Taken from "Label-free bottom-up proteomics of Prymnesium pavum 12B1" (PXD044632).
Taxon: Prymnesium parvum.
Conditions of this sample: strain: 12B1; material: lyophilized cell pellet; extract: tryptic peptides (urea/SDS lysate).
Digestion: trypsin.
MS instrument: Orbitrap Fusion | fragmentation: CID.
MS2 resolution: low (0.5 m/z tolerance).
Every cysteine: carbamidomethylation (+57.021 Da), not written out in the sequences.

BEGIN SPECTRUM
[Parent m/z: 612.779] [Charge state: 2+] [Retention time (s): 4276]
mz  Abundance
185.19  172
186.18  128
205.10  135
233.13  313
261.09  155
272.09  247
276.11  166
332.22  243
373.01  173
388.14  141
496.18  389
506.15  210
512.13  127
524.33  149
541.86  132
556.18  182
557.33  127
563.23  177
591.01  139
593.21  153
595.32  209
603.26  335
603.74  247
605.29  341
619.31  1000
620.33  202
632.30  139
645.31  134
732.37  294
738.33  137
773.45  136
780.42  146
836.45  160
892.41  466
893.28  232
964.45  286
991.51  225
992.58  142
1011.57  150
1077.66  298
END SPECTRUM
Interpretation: IFEELEECR (0.70); else TMVCIPMDTR at M+1 (0.15)
Measured neutral mass: 1223.543 Da
Peaks accounted for (first sequence):
m/z 233.13: a2
m/z 964.45: y7
m/z 603.74: precursor-H2O^2
m/z 556.18: y8^2
m/z 261.09: b2
m/z 593.21: y4
m/z 632.30: b5